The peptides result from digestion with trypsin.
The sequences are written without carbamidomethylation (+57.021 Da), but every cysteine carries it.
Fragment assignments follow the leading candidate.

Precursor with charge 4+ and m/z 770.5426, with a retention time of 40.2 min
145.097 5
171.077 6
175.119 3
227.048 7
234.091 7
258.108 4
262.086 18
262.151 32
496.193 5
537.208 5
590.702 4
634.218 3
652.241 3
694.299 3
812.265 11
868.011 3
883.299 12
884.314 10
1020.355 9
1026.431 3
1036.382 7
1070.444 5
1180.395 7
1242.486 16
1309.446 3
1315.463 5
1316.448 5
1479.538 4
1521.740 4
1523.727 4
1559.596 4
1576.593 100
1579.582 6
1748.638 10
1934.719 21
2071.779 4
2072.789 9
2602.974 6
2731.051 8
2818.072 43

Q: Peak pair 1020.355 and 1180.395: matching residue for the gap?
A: Delta = 160.040; match: cysteine (C) with carbamidomethylation (residue mass 160.031).

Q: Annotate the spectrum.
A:
y1 175.119
a2 234.091
int. QE 258.108
b2 262.086
y2 262.151
int. HWGD 496.193
y4 537.208
y9^2 590.702
y5-18 634.218
y5 652.241
int. PGLQ[Deamidated]CH 694.299
y6 812.265
y21^3 868.011
y7 883.299
y8 1020.355
y17^2 1036.382
y9 1180.395
y10 1309.446
y12 1479.538
y13 1576.593
y15 1748.638
y16 1934.719
y17 2071.779
y22 2731.051
y23 2818.072

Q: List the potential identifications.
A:
  TCSECQELHWGDPGLQ[Deamidated]CHACDCDSR, 98%

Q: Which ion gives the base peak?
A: m/z 1576.593 is assigned as y13, that is, the last 13 residues (PGLQCHACDCDSR), charge 1+.

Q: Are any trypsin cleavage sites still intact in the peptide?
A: No missed sites.